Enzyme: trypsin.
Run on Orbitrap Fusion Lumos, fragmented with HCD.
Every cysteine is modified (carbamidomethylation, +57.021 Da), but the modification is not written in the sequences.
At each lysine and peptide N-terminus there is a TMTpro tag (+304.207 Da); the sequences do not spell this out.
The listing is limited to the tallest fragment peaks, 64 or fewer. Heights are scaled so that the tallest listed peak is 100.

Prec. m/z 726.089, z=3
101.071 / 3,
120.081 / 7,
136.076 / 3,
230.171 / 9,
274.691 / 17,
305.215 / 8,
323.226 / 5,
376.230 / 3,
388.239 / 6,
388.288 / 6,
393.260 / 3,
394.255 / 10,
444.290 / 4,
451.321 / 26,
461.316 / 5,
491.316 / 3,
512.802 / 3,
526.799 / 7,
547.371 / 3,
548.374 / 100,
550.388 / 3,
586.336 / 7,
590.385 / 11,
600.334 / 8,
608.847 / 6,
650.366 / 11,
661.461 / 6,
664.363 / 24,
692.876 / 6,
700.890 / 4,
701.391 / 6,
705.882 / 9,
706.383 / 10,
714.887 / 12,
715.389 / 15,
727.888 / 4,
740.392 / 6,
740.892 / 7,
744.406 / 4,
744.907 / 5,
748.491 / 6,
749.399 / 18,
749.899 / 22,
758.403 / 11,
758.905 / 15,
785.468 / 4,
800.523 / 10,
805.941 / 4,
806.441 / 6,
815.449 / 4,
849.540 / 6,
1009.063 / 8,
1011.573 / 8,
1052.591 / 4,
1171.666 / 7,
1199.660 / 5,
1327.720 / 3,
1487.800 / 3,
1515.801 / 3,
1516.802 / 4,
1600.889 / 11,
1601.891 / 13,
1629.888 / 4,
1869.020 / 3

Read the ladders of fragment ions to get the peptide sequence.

With a charge of 3+, the precursor at m/z 726.089 amounts to 2175.245 Da as a neutral molecule.

y series, read from the C-terminus, beginning at water plus a proton (19.018):
y1 451.321: +432.303 = K(+304.21)
y2 548.374: +97.053 = P
y3 661.461: +113.087 = L/I
y4 748.491: +87.030 = S
y5 849.540: +101.049 = T
From the final y ion to the full peptide (MH+): 1326.71 = an unresolved gap

b ions in order from the N-terminus, measured from a proton (1.007):
b1 461.316: +460.309 = R with the terminal +304.21
b 1052.591: +591.275 = an unresolved gap
b 1199.660: +147.069 = F
b 1327.720: +128.060 = Q
b 1515.801: +188.081 = tentatively G + M, or S + T, order unknown
The gap from the last b ion to the whole peptide (MH+, less water) is 642.44, which corresponds to an unresolved gap

What the steps support is R<591.275>FQTSLPK; they leave the rest open. Any L could be I.

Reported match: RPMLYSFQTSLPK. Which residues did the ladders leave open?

591.275: PMLYS, 591.273 by calculation
Whole peptide: calculated 2175.237 Da, measured 2175.245.

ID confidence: confident, 99%
Peaks accounted for: Imm-Q 101.071 | Imm-F 120.081 | Imm-Y 136.076 | y2++ 274.691 | tag ion 305.215 | y1 451.321 | b1 461.316 | b6++ 526.799 | y2 548.374 | b7++ 600.334 | y3 661.461 | b8++ 664.363 | b9-H2O++ 705.882 | b9-H2O++ M+1 706.383 | b9++ 714.887 | b9++ M+1 715.389 | y4 748.491 | b10-H2O++ 749.399 | b10-H2O++ M+1 749.899 | b10++ 758.403 | b10++ M+1 758.905 | b4-NH3 785.468 | b11-H2O++ 805.941 | b11-H2O++ M+1 806.441 | y5 849.540 | b6 1052.591 | a7 1171.666 | b7 1199.660 | b8 1327.720 | a10 1487.800 | b10 1515.801 | b10 M+1 1516.802 | y11-H2O 1600.889 | y11-H2O M+1 1601.891